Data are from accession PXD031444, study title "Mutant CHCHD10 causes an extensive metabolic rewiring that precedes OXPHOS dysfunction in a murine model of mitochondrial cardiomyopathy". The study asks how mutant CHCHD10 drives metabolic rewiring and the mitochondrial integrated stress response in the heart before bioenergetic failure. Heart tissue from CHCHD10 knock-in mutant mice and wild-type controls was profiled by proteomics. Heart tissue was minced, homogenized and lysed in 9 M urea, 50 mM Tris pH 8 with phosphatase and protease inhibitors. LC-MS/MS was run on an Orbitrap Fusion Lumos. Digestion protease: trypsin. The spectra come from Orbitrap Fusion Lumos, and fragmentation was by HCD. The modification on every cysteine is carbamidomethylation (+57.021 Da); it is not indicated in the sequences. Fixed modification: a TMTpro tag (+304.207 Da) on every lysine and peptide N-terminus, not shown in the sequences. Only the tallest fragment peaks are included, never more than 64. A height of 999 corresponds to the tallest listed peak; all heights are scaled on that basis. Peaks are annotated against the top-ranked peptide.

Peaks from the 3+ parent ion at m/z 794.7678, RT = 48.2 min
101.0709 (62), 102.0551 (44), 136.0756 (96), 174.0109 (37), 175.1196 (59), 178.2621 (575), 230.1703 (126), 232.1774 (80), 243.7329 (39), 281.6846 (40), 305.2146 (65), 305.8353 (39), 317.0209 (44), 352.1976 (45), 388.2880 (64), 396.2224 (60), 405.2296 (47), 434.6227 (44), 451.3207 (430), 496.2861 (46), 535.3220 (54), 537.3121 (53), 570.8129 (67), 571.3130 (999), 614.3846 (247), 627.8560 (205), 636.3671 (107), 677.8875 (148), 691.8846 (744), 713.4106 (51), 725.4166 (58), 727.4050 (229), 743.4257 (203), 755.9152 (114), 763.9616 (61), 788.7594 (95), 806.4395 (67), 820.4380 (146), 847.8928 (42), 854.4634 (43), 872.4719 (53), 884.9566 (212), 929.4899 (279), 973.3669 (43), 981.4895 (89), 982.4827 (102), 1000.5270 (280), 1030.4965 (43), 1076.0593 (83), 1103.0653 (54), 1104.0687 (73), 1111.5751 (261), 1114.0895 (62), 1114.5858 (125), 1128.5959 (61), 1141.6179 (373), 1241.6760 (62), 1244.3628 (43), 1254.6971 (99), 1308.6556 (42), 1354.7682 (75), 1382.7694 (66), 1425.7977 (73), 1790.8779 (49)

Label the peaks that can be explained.
451.32: y1, 614.38: y2, 743.43: y3, 872.47: y4, 929.49: y5, 1000.53: y6, 1128.60: y7, 1241.68: y8, 281.68: b2++, 1141.62: b7, 571.31: b7++, 1254.70: b8, 627.86: b8++, 1382.77: b9, 691.88: b9++, 727.41: b10++, 755.92: b11++, 820.44: b12++, 884.96: b13++, 725.42: y3-H2O, 854.46: y4-H2O, 405.23: b4-NH3++, 1354.77: a9, 788.76: parent-H2O+++, 101.07: imm(Q), 102.06: imm(E), 136.08: imm(Y), 305.21: cleaved tag

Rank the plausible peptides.
TRYTVTDLQAGEEYK
Confidence in the match: 99%